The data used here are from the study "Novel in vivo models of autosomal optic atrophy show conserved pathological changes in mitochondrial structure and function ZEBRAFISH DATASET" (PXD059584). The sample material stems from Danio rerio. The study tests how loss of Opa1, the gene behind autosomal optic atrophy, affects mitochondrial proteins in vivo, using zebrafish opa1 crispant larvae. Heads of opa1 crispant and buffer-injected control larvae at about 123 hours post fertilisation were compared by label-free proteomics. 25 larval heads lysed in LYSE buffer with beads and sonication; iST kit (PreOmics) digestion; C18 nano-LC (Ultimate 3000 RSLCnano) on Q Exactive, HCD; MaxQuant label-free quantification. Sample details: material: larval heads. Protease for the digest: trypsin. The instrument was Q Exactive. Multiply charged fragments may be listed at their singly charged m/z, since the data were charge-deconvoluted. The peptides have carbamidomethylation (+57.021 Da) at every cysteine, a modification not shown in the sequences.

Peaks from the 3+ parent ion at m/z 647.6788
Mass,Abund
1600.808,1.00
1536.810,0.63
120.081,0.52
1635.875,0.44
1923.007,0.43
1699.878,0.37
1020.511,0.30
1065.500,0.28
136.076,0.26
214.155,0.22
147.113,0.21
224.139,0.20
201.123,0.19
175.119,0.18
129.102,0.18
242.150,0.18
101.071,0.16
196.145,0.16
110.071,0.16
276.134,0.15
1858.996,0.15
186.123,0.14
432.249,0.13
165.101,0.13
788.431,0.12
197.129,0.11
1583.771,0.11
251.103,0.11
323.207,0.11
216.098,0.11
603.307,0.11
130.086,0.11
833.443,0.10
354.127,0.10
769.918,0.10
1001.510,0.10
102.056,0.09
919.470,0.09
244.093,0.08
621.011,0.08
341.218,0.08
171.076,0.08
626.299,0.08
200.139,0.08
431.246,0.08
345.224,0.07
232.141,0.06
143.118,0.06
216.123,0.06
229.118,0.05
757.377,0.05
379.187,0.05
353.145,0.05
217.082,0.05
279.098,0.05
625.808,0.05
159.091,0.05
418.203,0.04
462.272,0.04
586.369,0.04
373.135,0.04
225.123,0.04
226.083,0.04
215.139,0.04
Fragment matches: 101.07 a1, 102.06 imm(E), 175.12 y1, 214.16 a2, 224.14 b2-H2O, 225.12 b2-NH3, 242.15 b2, 323.21 b3-H2O, 341.22 b3, 345.22 y3, 603.31 y5, 1536.81 y13-CH4SO, 1583.77 y13-NH3, 1600.81 y13, 1635.88 y14-CH4SO, 1699.88 y14
Peptide candidates:
1. QLVPLRDQM(ox)LQEEVAR (confidence 0.90)
Modified residues: oxidation on M9
Chemical formula: C82H141N25O27S
Precursor error: -0.2 ppm
Intensity explained: 41%
Protein: Actinin alpha 3b (actn3b, Q8AX99)
Organism: Danio rerio